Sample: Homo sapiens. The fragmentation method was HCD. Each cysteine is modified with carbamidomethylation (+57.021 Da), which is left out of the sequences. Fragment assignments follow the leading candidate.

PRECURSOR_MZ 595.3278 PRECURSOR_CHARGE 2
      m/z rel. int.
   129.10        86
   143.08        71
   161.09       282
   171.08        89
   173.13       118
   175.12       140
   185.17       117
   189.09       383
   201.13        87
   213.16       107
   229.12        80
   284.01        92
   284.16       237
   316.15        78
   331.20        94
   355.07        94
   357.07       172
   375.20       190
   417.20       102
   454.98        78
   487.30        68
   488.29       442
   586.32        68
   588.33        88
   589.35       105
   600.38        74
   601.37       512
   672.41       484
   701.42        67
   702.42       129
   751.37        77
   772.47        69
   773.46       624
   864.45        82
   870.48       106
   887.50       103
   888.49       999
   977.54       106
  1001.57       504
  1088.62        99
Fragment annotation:
y8+: 888.49
y7+: 773.46
y5+: 601.37
y9+: 1001.57
y6+: 672.41
y4+: 488.29
b2+: 189.09
a2+: 161.09
b3-H2O+: 284.16
y3+: 375.20
y1+: 175.12
int. SL-CO: 173.13
y8-H2O+: 870.48
b4+: 417.20
b2-H2O+: 171.08
int. SL: 201.13
int. LD: 229.12
int. SLD: 316.15
parent-H2O++: 586.32
Assignment: TSLDTAILAQ(+0.98)R (confidence 0.99)
Modifications: deamidation on Q10 | Formula: C50H88N14O19 | Share of listed intensity explained: 74% | Bonds covered: 8 of 10 | Protein: Serine/threonine-protein kinase 40 (STK40, Q8N2I9)